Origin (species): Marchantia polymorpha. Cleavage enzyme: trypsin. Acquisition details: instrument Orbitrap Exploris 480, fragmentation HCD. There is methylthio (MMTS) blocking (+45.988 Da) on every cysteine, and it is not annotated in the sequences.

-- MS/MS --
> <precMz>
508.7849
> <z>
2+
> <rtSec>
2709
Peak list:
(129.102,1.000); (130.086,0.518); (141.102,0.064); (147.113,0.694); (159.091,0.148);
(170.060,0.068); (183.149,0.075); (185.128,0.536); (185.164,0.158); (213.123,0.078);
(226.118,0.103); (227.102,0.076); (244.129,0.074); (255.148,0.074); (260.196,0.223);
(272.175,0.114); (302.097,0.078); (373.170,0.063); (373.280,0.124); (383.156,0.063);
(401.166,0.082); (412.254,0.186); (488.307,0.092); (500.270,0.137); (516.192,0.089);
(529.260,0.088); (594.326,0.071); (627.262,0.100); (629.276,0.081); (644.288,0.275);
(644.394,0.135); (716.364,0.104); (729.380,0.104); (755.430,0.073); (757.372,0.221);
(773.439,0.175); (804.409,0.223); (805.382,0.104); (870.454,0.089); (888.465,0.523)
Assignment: KDEGVDLLK, 0.99
Calculated monoisotopic mass: 1015.5550 Da
Matched intensity: 69%
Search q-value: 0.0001
Precursor neutral mass: 1015.555 Da
Residues the ladder does not order: G4-V5
Assigned peaks:
147.113 → y1
260.196 → y2
373.280 → y3
488.307 → y4
644.394 → y6
773.439 → y7
888.465 → y8
244.129 → b2
373.170 → b3
529.260 → b5
644.288 → b6
757.372 → b7
870.454 → b8
129.102 → y1-18
130.086 → y1-17
755.430 → y7-18
226.118 → b2-18
227.102 → b2-17
627.262 → b6-17
729.380 → a7
500.270 → precursor-17^2
302.097 → int DEG
401.166 → int DEGV